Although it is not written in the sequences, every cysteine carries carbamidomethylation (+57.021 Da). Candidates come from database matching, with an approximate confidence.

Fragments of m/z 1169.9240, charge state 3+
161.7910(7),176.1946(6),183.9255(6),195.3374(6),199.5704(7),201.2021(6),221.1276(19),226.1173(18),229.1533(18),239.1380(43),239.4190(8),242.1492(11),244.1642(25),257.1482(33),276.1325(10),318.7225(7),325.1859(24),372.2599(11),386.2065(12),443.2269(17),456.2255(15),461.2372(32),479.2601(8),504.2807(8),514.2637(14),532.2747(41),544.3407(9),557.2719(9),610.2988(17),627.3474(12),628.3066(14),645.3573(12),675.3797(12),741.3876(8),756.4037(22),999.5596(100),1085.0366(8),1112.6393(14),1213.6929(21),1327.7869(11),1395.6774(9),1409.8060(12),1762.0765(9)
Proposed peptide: [+42.0106]-LTFGALFDGQEGSDEAILQM[+15.9949]LTIPQVMTAKPK
Confidence: 40%
Annotation:
y9	999.5596
b2-H2O	239.1380
b5	532.2747
b2	257.1482
b4	461.2372
y2	244.1642
internal-PQV	325.1859
y11	1213.6929
internal-PQ	226.1173
a2	229.1533
b4-H2O	443.2269
internal-PQVM	456.2255
internal-PQVMTA	628.3066
b5-H2O	514.2637
y10	1112.6393
y6	675.3797
b3-H2O	386.2065
b6	645.3573
b6-H2O	627.3474
y13-CH4SO	1409.8060
internal-LQ	242.1492
y3	372.2599
internal-FGA	276.1325
y5	544.3407
internal-PQVMT	557.2719
a5	504.2807

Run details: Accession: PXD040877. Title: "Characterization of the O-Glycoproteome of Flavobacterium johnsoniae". Biological source: Flavobacterium johnsoniae UW101. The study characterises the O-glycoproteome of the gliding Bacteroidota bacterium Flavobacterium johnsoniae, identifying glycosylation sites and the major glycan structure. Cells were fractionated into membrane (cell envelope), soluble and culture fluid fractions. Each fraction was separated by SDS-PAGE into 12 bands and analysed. Sample details: strain: UW101; material: soluble fraction; extract: SDS-PAGE gel bands, trypsin digest. Proteins were cut into peptides with trypsin. Instrument for these spectra: Orbitrap Fusion Lumos.